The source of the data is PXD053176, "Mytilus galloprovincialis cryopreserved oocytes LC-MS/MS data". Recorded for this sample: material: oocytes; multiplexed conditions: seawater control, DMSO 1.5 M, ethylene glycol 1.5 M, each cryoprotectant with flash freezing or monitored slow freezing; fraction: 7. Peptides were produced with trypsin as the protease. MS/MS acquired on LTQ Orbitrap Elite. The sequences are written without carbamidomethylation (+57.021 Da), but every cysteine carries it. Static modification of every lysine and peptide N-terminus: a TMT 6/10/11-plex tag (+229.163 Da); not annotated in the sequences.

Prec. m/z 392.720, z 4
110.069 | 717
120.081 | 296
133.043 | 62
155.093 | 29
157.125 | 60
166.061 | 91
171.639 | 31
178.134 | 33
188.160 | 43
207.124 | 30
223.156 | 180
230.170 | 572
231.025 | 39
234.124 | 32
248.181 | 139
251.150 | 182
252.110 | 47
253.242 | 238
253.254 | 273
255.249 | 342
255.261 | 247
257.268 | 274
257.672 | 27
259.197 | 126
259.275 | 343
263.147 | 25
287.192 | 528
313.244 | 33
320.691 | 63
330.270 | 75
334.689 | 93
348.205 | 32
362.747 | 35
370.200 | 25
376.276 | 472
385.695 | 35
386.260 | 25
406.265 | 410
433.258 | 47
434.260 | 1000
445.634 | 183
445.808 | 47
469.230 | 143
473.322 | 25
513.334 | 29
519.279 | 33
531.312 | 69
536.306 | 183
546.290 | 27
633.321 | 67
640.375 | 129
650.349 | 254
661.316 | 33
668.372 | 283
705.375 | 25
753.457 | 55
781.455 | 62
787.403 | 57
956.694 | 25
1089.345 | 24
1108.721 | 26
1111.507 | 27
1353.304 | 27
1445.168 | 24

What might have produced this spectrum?
#1 GFPHLHNCK - near certain, 99%

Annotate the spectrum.
imm. H = 110.069; imm. F = 120.081; imm. C(cam) = 133.043; internal-HL-CO = 223.156; whole tag = 230.170; internal-HL = 251.150; internal-HN = 252.110; a1 = 259.197; b1 = 287.192; b4^2 = 334.689; internal-PHL = 348.205; y1 = 376.276; y4-NH3^2 = 385.695; a2 = 406.265; b2 = 434.260; y6^2 = 519.279; b3 = 531.312; y2 = 536.306; y3-NH3 = 633.321; a4 = 640.375; y3 = 650.349; b4 = 668.372; a5 = 753.457; b5 = 781.455; y4 = 787.403

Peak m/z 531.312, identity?
Ion b3 is the peak at m/z 531.312: the first 3 residues (GFP), charge 1+.

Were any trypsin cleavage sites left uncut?
No.

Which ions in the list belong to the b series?
b1, b2, b3, b4 and b5.

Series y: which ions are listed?
y1, y2, y3, y4 and y6.